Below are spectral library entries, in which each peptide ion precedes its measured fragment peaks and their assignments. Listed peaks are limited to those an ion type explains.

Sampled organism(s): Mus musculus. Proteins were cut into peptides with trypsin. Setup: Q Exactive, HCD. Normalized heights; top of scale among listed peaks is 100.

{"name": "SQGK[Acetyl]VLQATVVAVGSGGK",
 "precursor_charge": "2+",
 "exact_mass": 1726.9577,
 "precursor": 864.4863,
 "mz": [1186.683, 443.226, 945.539, 1073.597, 405.210, 1285.749, 874.503, 575.316, 228.135, 216.098, 126.092, 542.294, 674.385, 327.203, 504.279, 1512.866, 1056.573, 773.451, 514.299, 129.103, 524.285, 655.378, 348.189, 261.157, 783.437, 356.193, 1055.584, 273.120, 147.113],
 "intensity": [100, 55, 54, 54, 53, 52, 40, 40, 33, 32, 31, 30, 29, 28, 22, 17, 15, 11, 11, 10, 10, 10, 10, 8, 7, 7, 7, 7, 4],
 "assignment": ["y13+", "b4+", "y11+", "y12+", "y5+", "y14+", "y10+", "y7+", "int GK[Acetyl]", "b2+", "Imm-K(ac)-NH3", "b5+", "y8+", "int GK[Acetyl]V", "y6+", "y16+", "y12-NH3+", "y9+", "a5+", "y1-H2O+", "b5-H2O+", "b6+", "y4+", "y3+", "b7+", "int QGK[Acetyl]", "y12-H2O+", "b3+", "y1+"]}
Est. probability: 0.90

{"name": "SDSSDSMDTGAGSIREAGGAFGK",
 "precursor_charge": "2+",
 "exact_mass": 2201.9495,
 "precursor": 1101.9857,
 "mz": [1000.954, 856.408, 1092.977, 1378.711, 1149.594, 351.204, 1277.659, 204.135, 825.261, 1493.726, 690.356, 536.285, 689.857, 1999.849, 1667.688, 1852.748, 892.472, 607.319, 1220.642, 422.241, 1596.671, 2000.879, 812.896, 492.158, 913.924, 359.122],
 "intensity": [100, 84, 73, 66, 39, 34, 34, 34, 31, 29, 26, 24, 22, 19, 15, 15, 14, 8, 8, 7, 7, 7, 7, 6, 6, 6],
 "assignment": ["y21++", "y18++", "parent-H2O++", "y15+", "y12+", "y3+", "y14+", "y2+", "b8+", "y16+", "y15++ 13C", "y6+", "y15++", "b21+", "b17+", "b20+", "y9+", "y7+", "y13+", "y4+", "b16+", "y21+", "y17++", "b5+", "y19++", "b4-H2O+"]}
Est. probability: 0.99